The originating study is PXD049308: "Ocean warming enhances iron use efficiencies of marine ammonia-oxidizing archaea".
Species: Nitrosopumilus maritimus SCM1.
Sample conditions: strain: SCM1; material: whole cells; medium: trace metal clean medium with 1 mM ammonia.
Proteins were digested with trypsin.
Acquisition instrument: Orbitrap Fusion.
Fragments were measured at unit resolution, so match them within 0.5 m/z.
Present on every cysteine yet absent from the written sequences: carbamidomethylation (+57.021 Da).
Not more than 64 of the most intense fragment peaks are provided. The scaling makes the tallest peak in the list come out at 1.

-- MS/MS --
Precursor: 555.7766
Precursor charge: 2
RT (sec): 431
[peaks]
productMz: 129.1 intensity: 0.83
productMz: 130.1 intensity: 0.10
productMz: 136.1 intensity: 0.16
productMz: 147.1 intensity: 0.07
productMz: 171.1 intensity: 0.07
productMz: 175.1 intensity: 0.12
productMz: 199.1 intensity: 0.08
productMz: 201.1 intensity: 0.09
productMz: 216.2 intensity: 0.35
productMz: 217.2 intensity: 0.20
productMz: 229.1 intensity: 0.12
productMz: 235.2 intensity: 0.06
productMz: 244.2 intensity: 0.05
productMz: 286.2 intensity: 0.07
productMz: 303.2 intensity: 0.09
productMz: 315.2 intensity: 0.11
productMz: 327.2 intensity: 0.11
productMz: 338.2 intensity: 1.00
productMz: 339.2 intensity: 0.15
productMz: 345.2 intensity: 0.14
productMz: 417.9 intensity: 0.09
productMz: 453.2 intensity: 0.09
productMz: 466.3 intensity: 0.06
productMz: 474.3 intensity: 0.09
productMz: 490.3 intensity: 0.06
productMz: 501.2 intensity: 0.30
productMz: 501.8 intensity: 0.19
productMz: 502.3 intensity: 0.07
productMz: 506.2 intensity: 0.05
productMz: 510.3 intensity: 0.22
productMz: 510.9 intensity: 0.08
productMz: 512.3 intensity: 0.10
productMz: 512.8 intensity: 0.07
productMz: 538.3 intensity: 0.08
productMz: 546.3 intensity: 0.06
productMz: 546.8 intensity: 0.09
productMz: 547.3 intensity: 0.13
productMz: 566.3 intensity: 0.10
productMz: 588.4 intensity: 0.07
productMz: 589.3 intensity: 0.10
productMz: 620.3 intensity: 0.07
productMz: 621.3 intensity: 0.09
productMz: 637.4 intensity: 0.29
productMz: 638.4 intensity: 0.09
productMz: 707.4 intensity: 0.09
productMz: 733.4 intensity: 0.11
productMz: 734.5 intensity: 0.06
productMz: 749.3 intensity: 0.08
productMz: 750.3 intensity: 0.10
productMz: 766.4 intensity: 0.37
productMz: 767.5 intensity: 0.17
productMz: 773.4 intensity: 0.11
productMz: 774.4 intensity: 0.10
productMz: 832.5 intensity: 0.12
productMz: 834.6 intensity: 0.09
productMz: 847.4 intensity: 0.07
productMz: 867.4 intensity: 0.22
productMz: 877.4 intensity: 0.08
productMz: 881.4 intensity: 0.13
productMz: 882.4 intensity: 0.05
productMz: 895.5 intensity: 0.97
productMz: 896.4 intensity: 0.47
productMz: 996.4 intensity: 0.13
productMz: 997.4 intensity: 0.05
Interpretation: SKEEALDYR
Probability: 0.99
Chemical formula: C47H75N13O18 | Theoretical neutral mass: 1109.5353 Da | Backbone bonds with an ion: 8 of 8 | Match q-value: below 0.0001 | Source protein: Aspartyl/glutamyl-tRNA(Asn/Gln) amidotransferase subunit B (gatB, A9A1C9) | Position in protein: 257-265 | Stretches of unproven order: none
Fragment assignments: 136.1 (Y immonium), 175.1 (y1), 199.1 (b2-NH3), 216.2 (b2), 327.2 (b3-H2O), 338.2 (y2), 345.2 (b3), 453.2 (y3), 474.3 (b4), 512.3 (y8²⁺), 546.8 (p-H2O²⁺), 566.3 (y4), 620.3 (y5-NH3), 637.4 (y5), 638.4 (y5+i), 749.3 (y6-NH3), 766.4 (y6), 767.5 (y6+i), 773.4 (b7), 877.4 (y7-H2O), 895.5 (y7), 896.4 (y7+i)